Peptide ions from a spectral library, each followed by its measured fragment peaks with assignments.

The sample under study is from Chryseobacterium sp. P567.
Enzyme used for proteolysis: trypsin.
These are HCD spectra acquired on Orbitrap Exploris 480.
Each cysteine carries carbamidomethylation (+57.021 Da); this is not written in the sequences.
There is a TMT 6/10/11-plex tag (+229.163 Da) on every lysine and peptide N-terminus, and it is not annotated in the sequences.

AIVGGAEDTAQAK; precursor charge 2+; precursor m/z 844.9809
[156.122, 0.06]
[173.149, 0.07]
[202.078, 1.00]
[230.170, 0.86] [cleaved tag]
[273.212, 0.23] [a1]
[301.207, 0.68] [b1]
[376.276, 0.44] [y1]
[386.297, 0.23] [a2]
[414.291, 0.96] [b2]
[414.326, 0.06]
[447.313, 0.37] [y2]
[485.364, 0.09] [a3]
[513.360, 0.53] [b3]
[570.383, 0.18] [b4]
[575.371, 0.24] [y3]
[627.402, 0.15] [b5]
[646.409, 0.19] [y4]
[698.441, 0.17] [b6]
[747.457, 0.37] [y5]
[822.970, 0.07]
[827.483, 0.15] [b7]
[835.977, 0.17] [precursor-H2O^2+]
[862.478, 0.16] [y6]
[942.510, 0.39] [b8]
[991.527, 0.12] [y7]
[1043.556, 0.10] [b9]
[1062.560, 0.09] [y8]
[1114.590, 0.09] [b10]
[1119.583, 0.15] [y9]
[1176.605, 0.66] [y10]
[1242.653, 0.15] [b11]
[1275.674, 0.43] [y11]
[1313.694, 0.15] [b12]
[1388.756, 0.20] [y12]
[1459.797, 0.12]
[1515.828, 0.07]
[1516.810, 0.06]
[1530.825, 0.07]
[1531.846, 0.16]
[1533.842, 0.88]
Confidence: 0.99